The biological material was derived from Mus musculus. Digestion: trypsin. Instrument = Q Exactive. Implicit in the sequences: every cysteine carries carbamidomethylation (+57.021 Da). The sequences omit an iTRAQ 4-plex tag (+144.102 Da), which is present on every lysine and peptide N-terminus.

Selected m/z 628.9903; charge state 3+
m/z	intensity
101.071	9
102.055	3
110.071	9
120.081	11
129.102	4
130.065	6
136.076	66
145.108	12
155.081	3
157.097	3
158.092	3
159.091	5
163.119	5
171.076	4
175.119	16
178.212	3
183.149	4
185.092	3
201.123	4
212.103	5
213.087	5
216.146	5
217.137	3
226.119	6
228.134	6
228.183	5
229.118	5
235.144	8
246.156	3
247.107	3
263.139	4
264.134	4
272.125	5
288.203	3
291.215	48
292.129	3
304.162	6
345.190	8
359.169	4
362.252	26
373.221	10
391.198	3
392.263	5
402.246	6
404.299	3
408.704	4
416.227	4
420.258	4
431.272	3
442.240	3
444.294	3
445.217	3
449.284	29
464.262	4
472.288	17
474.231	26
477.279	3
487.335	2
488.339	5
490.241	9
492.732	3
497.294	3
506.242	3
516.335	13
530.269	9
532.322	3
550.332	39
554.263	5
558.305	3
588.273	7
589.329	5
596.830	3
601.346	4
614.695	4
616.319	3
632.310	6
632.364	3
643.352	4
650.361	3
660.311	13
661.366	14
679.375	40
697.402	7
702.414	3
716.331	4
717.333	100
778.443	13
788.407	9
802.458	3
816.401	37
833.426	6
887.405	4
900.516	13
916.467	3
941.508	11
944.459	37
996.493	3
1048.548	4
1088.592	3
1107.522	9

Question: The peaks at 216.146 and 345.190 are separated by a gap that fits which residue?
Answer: The difference is 129.044, which corresponds to glutamate (E), residue mass 129.043.

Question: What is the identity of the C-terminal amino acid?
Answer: It is lysine (K).

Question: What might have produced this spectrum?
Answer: AEEWGVQYVETSAK
Match confidence: 99%

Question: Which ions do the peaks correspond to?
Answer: 717.333 = b(5), 136.076 = imm. Y, 291.215 = y(1), 679.375 = y(5), 550.332 = y(4), 816.401 = b(6), 944.459 = b(7), 449.284 = y(3), 362.252 = y(2), 474.231 = b(3), 661.366 = y(5)-H2O, 778.443 = y(6), 660.311 = b(4), 145.108 = tag ion, 941.508 = y(7), 1107.522 = b(8), 788.407 = a(6), 101.071 = imm. Q, 235.144 = internal YV-CO, 345.190 = b(2), 228.134 = internal VQ, 159.091 = imm. W, 216.146 = b(1), 229.118 = internal VE, 264.134 = internal QY-CO, 201.123 = internal VE-CO, 129.102 = internal GV-CO, 263.139 = internal YV, 916.467 = a(7), 157.097 = internal GV, 102.055 = imm. E, 431.272 = y(3)-H2O, 292.129 = internal QY, 391.198 = internal VQY, 532.322 = y(4)-H2O

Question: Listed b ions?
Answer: b1, b2, b3, b4, b5, b6, b7 and b8.

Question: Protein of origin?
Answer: Ras-related protein Ral-B (Ralb, Q9JIW9), residues 147 to 160.

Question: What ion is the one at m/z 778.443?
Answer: At m/z 778.443 the ion is y(6), which denotes the last 6 residues (VETSAK), charge 1+.